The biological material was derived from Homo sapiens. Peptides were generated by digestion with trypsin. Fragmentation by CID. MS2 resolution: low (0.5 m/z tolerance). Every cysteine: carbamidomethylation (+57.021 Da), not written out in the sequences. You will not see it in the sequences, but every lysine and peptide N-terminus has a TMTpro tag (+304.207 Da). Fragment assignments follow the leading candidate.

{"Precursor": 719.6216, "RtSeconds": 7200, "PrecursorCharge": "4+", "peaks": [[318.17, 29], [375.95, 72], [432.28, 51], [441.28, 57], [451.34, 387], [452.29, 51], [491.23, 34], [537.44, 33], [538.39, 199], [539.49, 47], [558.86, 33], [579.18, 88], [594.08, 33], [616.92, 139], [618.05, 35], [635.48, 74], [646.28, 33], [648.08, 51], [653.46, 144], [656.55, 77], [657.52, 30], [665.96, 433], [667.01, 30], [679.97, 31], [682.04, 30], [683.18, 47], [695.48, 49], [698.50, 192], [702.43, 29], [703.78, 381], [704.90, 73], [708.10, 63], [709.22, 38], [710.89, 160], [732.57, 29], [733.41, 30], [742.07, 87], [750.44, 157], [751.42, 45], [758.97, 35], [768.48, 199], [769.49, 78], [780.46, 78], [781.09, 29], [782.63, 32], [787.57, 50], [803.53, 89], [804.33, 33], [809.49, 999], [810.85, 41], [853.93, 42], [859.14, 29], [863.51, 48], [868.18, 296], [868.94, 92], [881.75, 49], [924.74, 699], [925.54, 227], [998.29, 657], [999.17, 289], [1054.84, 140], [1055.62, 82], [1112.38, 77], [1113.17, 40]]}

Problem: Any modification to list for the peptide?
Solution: No, nothing to report.

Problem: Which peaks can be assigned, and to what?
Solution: 451.34 is y1 | 538.39 is y2 | 653.46 is y3 | 768.48 is y4 | 868.18 is b11++ | 924.74 is b12++ | 998.29 is b13++ | 1054.84 is b14++ | 750.44 is y4-H2O | 863.51 is y5-H2O | 452.29 is y1 13C | 539.49 is y2 13C | 769.49 is y4 13C

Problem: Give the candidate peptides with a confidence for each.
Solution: EYFYYVDHQGQLFLDDSK, probability 0.99

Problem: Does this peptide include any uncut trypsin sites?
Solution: Missed sites: 0.

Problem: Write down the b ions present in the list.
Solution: b11, b12, b13 and b14.

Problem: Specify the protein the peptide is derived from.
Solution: UPF0598 protein C8orf82 (C8orf82, Q6P1X6), residues 42 to 59.

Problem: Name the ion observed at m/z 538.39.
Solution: Peak at m/z 538.39, assigned y2: the last 2 residues (SK), charge 1+.